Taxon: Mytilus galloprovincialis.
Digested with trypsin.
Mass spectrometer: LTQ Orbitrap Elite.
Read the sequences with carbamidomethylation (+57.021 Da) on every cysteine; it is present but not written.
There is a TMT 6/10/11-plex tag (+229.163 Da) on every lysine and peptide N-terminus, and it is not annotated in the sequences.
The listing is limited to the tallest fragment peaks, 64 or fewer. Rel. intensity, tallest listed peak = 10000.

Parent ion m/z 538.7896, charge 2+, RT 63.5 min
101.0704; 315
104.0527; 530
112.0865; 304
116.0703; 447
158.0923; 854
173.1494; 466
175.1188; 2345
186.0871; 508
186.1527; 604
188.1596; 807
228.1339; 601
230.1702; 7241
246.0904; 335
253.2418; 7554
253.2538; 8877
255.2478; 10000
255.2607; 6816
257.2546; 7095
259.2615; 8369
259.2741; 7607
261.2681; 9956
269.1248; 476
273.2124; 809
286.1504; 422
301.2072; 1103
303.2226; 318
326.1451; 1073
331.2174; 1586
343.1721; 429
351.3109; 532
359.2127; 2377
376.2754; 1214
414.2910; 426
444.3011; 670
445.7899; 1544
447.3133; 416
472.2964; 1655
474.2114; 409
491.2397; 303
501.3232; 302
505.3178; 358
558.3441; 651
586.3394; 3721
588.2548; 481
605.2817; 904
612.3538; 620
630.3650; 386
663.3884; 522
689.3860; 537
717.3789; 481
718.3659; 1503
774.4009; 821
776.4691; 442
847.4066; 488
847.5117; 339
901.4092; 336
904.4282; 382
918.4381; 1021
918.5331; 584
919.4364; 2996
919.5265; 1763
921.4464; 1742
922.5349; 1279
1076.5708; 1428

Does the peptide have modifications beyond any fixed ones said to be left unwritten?
No, none to report.

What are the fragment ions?
101.0704 [immonium Q], 104.0527 [immonium M], 112.0865 [immonium R-NH3], 158.0923 [y1-NH3], 175.1188 [y1], 230.1702 [whole tag], 286.1504 [y2-NH3], 331.2174 [a1], 343.1721 [y3-NH3], 359.2127 [b1], 444.3011 [a2], 472.2964 [b2], 474.2114 [y4-NH3], 491.2397 [y4], 558.3441 [a3], 586.3394 [b3], 588.2548 [y5-NH3], 605.2817 [y5], 689.3860 [a4], 717.3789 [b4], 718.3659 [y6], 774.4009 [b5], 1076.5708 [precursor]

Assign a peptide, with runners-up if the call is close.
EINMGQR
Estimated confidence: 99%
Lower-ranked matches: none close

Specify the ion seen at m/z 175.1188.
m/z 175.1188 corresponds to y1, i.e. the last residue (R), charge 1+.

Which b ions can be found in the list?
b1, b2, b3, b4 and b5.